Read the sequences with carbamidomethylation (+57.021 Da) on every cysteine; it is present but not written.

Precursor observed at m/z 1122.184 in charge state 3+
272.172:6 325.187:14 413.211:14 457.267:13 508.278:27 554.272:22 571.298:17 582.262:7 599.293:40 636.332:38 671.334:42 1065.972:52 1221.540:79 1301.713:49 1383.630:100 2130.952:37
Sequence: IANNWPLNPVDPSSMYGGTDKGYTDYPTYK
Confidence in the match: 60%
Precursor neutral mass: 3363.530 Da
Labelled peaks:
272.172 6 ?
325.187 14 PLN internal
413.211 14 b4
457.267 13 ?
508.278 27 y4
554.272 22 ?
571.298 17 a5
582.262 7 b5-NH3
599.293 40 b5
636.332 38 PLNPVD internal
671.334 42 y5
1065.972 52 y19^2
1221.540 79 y22^2
1301.713 49 ?
1383.630 100 y25^2
2130.952 37 y19

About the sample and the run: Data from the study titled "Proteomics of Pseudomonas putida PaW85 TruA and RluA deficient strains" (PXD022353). The sample is from Pseudomonas putida KT2440. Conditions of this sample: strain: PaW85 (KT2440 isogenic); material: whole cells; genotype: rluA deletion; medium: M9 glucose + casamino acids; time: mid-log phase. Protease: trypsin. The spectra were recorded on LTQ Orbitrap XL.